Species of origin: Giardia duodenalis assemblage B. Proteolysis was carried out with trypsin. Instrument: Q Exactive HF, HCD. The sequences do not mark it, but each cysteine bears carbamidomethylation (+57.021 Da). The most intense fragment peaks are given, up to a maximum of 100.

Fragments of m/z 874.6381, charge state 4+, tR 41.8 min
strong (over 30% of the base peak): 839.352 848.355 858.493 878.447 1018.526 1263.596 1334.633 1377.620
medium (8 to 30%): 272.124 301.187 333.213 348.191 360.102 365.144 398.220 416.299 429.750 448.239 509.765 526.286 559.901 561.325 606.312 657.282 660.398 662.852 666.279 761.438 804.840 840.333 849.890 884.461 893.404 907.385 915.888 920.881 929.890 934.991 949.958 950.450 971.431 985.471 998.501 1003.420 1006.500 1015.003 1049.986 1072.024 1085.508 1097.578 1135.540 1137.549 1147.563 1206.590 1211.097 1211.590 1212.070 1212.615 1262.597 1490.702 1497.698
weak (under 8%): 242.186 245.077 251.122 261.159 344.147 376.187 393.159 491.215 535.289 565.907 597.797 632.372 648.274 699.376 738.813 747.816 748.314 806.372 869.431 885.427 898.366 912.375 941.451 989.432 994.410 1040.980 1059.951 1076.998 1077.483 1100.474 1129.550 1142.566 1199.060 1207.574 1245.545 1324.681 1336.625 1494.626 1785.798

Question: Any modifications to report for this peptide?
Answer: Nope.

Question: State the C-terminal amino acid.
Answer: Lysine [K].

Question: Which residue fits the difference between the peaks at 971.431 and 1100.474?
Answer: With a residue mass of 129.043, glutamate (E) matches the gap of 129.043.

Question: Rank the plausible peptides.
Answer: IFHGYHTDEGSSYNSYFIDDECPTVIDSVK 0.99

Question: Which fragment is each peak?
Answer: 858.493 y8 | 839.352 b15-H2O²⁺ | 848.355 b15²⁺ | 1018.526 y9 | 1377.620 y12 | 561.325 y5 | 448.239 y4 | 929.890 b16²⁺ | 1003.420 b17²⁺ | 804.840 b14²⁺ | 920.881 b16-H2O²⁺ | 429.750 y8²⁺ | 1262.597 y11 | 1147.563 y10 | 761.438 y7 | 657.282 b12-H2O²⁺ | 1490.702 y13 | 509.765 y9²⁺ | 360.102 internal-DDE | 333.213 y3 | 666.279 b12²⁺ | 660.398 y6 | 526.286 internal-PTVID | 971.431 b8 | 398.220 b3 | 365.144 internal-SYN | 1129.550 y10-H2O | 261.159 b2 | 738.813 b13-H2O²⁺ | 565.907 b15³⁺ | 344.147 internal-IDD | 245.077 internal-DE | 491.215 internal-FIDD | 912.375 b23³⁺ | 1059.951 b18²⁺ | 748.314 b13²⁺ isotope | 376.187 internal-FID | 747.816 b13²⁺ | 1100.474 b9 | 994.410 b17-H2O²⁺ | 1494.626 b13

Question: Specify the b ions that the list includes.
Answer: b2, b3, b8, b9, b12, b13, b14, b15, b16, b17, b18 and b23.

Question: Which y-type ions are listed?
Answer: y3, y4, y5, y6, y7, y8, y9, y10, y11, y12 and y13.

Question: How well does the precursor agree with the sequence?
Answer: Compared with the calculated m/z (874.6385), the error amounts to -0.5 ppm.

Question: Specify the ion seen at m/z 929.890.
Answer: The signal at m/z 929.890 is annotated b16²⁺: the first 16 residues (IFHGYHTDEGSSYNSY), charge 2+.